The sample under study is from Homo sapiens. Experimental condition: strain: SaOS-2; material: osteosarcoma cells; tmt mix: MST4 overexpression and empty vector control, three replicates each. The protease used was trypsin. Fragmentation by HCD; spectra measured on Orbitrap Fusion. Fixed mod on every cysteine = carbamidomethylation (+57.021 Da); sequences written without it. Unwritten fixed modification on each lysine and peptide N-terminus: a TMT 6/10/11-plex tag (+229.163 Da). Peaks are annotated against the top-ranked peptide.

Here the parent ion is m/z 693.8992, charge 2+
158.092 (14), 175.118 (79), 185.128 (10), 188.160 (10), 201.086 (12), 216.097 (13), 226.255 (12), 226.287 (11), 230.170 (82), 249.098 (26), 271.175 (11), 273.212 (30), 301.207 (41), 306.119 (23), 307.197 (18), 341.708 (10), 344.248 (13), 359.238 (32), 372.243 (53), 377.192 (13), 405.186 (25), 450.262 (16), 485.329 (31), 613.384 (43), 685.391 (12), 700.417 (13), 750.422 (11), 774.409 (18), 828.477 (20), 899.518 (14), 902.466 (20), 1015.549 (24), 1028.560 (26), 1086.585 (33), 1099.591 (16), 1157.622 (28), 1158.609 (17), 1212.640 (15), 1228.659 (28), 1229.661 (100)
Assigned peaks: y1-NH3+ (158.092), y1+ (175.118), int. AL (185.128), int. AE (201.086), int. QS (216.097), intact tag (230.170), y2-NH3+ (271.175), a1+ (273.212), b1+ (301.207), a2+ (344.248), y3+ (359.238), b2+ (372.243), b3+ (485.329), b4+ (613.384), b5+ (700.417), y7+ (774.409), b6+ (828.477), b7+ (899.518), y8+ (902.466), y9+ (1015.549), b8+ (1028.560), y10+ (1086.585), b9+ (1099.591)
Candidate: AALQSQAEALR
ID confidence: 99%
Modified residues: only the fixed ones
Calculated mass: 1385.7830 Da
Bond coverage: 10 of 10
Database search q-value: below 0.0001
Neutral mass: 1385.784 Da